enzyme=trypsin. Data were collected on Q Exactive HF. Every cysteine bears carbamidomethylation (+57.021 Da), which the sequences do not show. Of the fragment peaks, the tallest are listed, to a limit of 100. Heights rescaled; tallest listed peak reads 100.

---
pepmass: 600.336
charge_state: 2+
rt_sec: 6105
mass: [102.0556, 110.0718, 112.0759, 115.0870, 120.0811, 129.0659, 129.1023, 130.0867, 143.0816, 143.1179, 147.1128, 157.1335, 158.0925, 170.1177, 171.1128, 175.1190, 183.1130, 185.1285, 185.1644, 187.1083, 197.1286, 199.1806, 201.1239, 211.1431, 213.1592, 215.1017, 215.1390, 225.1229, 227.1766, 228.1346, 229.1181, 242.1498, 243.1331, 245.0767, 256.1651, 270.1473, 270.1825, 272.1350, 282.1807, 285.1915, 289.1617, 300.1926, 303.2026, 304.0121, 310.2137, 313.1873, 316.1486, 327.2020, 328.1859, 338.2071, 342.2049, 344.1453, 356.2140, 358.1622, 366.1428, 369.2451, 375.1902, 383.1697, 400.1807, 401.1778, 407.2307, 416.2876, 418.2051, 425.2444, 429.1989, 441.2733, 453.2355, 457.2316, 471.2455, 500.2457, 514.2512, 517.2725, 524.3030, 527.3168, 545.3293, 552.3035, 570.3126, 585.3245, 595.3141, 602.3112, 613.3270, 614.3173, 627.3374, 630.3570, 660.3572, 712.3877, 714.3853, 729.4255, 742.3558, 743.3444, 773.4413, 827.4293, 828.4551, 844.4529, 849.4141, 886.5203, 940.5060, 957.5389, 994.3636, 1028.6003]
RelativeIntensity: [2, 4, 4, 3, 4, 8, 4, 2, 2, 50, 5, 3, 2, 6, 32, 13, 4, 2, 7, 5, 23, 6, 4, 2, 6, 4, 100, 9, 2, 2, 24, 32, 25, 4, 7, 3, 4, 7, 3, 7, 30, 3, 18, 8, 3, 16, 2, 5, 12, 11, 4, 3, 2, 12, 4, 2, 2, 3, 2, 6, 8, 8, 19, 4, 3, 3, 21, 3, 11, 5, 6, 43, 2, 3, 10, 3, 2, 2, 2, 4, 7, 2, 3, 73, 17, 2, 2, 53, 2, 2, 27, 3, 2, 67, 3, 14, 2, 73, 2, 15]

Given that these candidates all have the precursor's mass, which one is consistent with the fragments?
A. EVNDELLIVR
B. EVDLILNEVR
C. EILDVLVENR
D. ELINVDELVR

Option C: EILDVLVENR.

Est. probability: 0.99
Matched peaks: 175.1190 -> y1; 289.1617 -> y2; 418.2051 -> y3; 517.2725 -> y4; 630.3570 -> y5; 729.4255 -> y6; 844.4529 -> y7; 957.5389 -> y8; 243.1331 -> b2; 356.2140 -> b3; 471.2455 -> b4; 570.3126 -> b5; 158.0925 -> y1-NH3; 272.1350 -> y2-NH3; 401.1778 -> y3-NH3; 500.2457 -> y4-NH3; 613.3270 -> y5-NH3; 827.4293 -> y7-NH3; 940.5060 -> y8-NH3; 225.1229 -> b2-H2O; 338.2071 -> b3-H2O; 453.2355 -> b4-H2O; 552.3035 -> b5-H2O; 102.0556 -> a1; 215.1390 -> a2; 185.1644 -> int. VL-CO; 187.1083 -> int. DV-CO; 199.1806 -> int. IL-CO; 201.1239 -> int. LD-CO; 213.1592 -> int. VL; 215.1017 -> int. DV; 227.1766 -> int. IL; 229.1181 -> int. LD; 328.1859 -> int. LDV; 342.2049 -> int. ILD; 441.2733 -> int. ILDV